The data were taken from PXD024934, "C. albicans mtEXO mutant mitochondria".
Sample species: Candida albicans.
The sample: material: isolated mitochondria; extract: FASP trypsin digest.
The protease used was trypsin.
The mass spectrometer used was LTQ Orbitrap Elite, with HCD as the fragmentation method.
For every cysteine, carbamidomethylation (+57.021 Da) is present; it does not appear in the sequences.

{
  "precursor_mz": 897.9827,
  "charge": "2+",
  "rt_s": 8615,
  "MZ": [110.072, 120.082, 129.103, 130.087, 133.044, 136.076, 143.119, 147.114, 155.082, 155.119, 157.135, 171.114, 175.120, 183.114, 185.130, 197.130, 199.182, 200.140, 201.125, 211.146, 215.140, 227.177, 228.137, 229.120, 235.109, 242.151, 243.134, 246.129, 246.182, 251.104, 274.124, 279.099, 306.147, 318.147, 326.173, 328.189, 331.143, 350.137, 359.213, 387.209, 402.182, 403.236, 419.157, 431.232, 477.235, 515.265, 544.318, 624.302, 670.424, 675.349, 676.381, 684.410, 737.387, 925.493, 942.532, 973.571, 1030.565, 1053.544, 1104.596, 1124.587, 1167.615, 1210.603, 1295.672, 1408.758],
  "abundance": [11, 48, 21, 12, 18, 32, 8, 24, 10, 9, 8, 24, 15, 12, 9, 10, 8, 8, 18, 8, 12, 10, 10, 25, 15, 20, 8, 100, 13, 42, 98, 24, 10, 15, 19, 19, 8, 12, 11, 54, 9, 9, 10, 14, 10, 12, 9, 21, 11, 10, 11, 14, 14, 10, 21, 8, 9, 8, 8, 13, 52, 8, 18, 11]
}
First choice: CLILGAPGYILFENSK
Estimated probability: 0.99
PTMs: only the fixed ones
Calculated mass: 1793.9386 Da
Intensity explained: 57%
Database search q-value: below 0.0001
From protein: Uncharacterized protein (CAALFM_C200540WA, Q5ACZ4)
Organism: Candida albicans
Order not fixed by the main ion series: C1-L2, G5-A6, P7-I10, E13-S15
Ion assignments: {"120.08": "immonium F", "129.10": "y(1)-18", "130.09": "y(1)-17", "133.04": "a(1)", "136.08": "immonium Y", "143.12": "internal LG-28", "147.11": "y(1)", "155.08": "internal PG", "171.11": "internal LG", "199.18": "internal LI-28", "227.18": "internal LI", "242.15": "internal LGA", "246.13": "a(2)", "274.12": "b(2)", "318.15": "internal PGY", "359.21": "a(3)", "387.21": "b(3)", "431.23": "internal PGYI", "477.24": "y(4)", "544.32": "internal PGYIL", "624.30": "y(5)", "737.39": "y(6)", "1167.62": "y(10)", "1295.67": "y(12)", "1408.76": "y(13)"}